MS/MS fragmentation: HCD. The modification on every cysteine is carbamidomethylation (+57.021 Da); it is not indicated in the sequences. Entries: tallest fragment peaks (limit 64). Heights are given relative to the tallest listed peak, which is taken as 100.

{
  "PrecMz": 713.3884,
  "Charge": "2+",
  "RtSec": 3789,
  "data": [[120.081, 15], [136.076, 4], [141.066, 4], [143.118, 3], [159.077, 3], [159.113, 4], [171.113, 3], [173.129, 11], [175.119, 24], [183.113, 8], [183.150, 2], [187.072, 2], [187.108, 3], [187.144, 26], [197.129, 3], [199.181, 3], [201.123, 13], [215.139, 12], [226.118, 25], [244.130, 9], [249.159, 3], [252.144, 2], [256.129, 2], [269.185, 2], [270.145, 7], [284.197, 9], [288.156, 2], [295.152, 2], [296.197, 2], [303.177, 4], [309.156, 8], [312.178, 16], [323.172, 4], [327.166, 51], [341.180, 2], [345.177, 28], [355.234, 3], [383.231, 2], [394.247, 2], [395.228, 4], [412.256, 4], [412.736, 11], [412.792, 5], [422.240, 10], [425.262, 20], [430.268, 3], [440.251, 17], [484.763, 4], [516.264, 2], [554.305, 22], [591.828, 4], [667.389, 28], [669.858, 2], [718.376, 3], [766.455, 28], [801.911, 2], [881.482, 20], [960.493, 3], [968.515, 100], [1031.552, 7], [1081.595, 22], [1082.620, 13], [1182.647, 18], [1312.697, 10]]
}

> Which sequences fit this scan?
1. GSVTISDVLEIHR | very high, 99%

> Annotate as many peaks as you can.
159.113 internal-SV-CO; 173.129 internal-VT-CO; 175.119 y1; 183.113 internal-VT-H2O; 187.108 internal-SV; 187.144 internal-TI-CO; 197.129 internal-TI-H2O; 201.123 internal-VT; 215.139 internal-TI; 226.118 b3-H2O; 244.130 b3; 270.145 internal-SVT-H2O; 288.156 internal-SVT; 295.152 y2-NH3; 312.178 y2; 327.166 b4-H2O; 345.177 b4; 425.262 y3; 440.251 b5-H2O; 484.763 y8++; 554.305 y4; 591.828 y10++; 667.389 y5; 766.455 y6; 881.482 y7; 968.515 y8; 1081.595 y9; 1182.647 y10

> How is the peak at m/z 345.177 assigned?
The ion b4 accounts for m/z 345.177: the first 4 residues (GSVT), charge 1+.

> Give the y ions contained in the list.
y1, y2, y3, y4, y5, y6, y7, y8, y9 and y10.

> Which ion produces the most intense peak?
Assignment for m/z 968.515: y8, i.e. the last 8 residues (SDVLEIHR), charge 1+.

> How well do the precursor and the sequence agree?
Error -0.1 ppm vs. calculated m/z 713.3884.